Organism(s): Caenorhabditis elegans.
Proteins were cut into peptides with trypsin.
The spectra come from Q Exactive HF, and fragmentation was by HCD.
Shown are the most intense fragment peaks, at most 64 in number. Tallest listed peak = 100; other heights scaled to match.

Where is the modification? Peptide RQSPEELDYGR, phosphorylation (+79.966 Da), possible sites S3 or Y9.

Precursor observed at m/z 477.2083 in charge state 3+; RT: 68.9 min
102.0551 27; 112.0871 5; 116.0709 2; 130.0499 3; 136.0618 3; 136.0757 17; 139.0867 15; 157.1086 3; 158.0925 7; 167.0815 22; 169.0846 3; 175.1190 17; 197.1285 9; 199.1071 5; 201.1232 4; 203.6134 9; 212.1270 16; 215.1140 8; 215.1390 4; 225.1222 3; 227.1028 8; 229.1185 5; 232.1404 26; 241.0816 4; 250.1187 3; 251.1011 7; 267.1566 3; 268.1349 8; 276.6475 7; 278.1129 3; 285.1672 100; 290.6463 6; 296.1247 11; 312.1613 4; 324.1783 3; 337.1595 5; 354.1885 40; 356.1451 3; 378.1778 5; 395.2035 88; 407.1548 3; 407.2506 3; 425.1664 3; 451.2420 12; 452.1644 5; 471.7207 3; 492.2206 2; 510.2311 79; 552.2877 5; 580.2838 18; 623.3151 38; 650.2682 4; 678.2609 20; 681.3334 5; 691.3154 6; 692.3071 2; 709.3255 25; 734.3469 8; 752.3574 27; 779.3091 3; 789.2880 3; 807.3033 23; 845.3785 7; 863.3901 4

site: S3 | peptide: RQS[Phospho]PEELDYGR. Ion(s) y3 at 395.2035, y4 at 510.2311 and y5 at 623.3151: match for S3, no match for Y9.

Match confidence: confident, 99%
Marked peaks:
y1	175.1190
y2	232.1404
y3	395.2035
y4	510.2311
y5	623.3151
y5++	312.1613
y6	752.3574
b2	285.1672
b3	452.1644
b5	678.2609
b6	807.3033
y1-H2O	157.1086
y1-NH3	158.0925
y2-NH3	215.1140
y3-NH3	378.1778
y4-H2O	492.2206
y6-H2O	734.3469
y7-H2O	863.3901
b2-H2O	267.1566
b3-H3PO4	354.1885
b4-H3PO4	451.2420
b5-H3PO4	580.2838
b5-H3PO4++	290.6463
b6-H3PO4	709.3255
b6-H2O	789.2880
a5	650.2682
a6	779.3091
PE-CO internal	199.1071
LD-CO internal	201.1232
PE internal	227.1028
LD internal	229.1185
PEE internal	356.1451
E immonium	102.0551
R-NH3 immonium	112.0871
Y immonium	136.0757